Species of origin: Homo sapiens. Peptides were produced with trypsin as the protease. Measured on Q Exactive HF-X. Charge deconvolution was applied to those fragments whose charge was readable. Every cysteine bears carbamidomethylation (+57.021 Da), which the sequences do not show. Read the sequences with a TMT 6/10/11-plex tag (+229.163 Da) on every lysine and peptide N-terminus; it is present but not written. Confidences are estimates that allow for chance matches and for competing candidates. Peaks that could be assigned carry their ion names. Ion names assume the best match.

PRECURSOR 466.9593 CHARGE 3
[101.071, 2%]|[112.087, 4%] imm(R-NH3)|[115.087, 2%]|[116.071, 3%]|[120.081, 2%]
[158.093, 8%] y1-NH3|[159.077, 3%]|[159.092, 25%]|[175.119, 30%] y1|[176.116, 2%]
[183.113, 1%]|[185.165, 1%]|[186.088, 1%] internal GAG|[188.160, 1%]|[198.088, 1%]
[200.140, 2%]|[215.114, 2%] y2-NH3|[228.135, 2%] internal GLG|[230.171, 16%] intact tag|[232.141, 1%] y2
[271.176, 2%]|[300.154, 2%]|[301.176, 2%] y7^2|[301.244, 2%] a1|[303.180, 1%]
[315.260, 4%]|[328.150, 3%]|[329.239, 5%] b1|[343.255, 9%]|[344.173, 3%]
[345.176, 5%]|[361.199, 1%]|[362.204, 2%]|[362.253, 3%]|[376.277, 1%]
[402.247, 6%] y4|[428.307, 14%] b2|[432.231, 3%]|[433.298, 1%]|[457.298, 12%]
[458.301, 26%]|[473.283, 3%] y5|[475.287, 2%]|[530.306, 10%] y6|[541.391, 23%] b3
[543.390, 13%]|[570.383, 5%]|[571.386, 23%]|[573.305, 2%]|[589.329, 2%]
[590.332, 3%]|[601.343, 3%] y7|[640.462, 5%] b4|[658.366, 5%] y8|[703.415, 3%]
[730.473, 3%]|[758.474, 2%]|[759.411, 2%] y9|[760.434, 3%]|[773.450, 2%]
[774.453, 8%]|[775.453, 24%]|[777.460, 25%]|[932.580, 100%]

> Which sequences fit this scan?
#1 VVLVTGAGAGLGR - 99%

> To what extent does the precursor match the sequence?
The calculated m/z is 466.9592, so the error is +0.2 ppm.

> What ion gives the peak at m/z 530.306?
The peak at m/z 530.306 is assigned to y6, which represents the last 6 residues (GAGLGR), charge 1+.

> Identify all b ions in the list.
b1, b2, b3 and b4.

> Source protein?
Peroxisomal multifunctional enzyme type 2 (HSD17B4, P51659), residues 11 to 23.